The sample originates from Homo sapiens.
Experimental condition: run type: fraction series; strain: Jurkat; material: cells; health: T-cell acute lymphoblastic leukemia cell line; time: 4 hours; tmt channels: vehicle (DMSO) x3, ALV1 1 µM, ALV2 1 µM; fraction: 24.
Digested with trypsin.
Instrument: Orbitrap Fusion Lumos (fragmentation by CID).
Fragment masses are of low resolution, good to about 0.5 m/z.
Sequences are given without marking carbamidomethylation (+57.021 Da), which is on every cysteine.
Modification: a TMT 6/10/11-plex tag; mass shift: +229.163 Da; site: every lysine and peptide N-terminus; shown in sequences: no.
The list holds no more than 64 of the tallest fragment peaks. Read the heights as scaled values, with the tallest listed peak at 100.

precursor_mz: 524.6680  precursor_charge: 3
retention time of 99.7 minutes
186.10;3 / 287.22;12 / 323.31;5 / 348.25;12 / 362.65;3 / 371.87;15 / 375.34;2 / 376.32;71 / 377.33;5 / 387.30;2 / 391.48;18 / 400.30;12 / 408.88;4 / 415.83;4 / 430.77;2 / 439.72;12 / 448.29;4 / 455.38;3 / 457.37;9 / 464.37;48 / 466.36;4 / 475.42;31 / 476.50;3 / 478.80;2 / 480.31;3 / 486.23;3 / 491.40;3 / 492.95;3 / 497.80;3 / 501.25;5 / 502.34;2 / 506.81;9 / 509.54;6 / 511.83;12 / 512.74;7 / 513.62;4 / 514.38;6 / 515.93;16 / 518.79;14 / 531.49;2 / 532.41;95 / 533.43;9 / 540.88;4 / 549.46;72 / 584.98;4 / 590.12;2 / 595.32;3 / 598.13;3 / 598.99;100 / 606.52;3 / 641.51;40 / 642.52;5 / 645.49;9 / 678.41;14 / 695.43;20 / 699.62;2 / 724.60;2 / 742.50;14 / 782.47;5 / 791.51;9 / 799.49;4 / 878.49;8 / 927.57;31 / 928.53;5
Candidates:
1. QVAITGQLGVK (prob. 99%)
PTMs: only the fixed ones
Elemental formula: C65[13C]8H128N16[15N]2O19
Precursor error: +0.6 ppm
Explained intensity: 75%
Bond coverage: 7 of 10
Source protein: Nuclear factor related to kappa-B-binding protein (NFRKB, Q6P4R8)
Location: 921-931
Species: Homo sapiens
Annotated peaks: y4^2 323.31; b5^2 371.87; y1 376.32; y1 isotope 377.33; y5^2 387.30; b6-H2O^2 391.48; b6^2 400.30; y6^2 415.83; b7^2 464.37; y7^2 466.36; y2 475.42; y2 isotope 476.50; b8-H2O^2 511.83; prec-H2O^3 518.79; y3 532.41; y3 isotope 533.43; b9^2 549.46; b10^2 598.99; b4 641.51; b4 isotope 642.52; y4 645.49; b5 742.50; b6-NH3 782.47; b6 799.49; b7 927.57; b7 isotope 928.53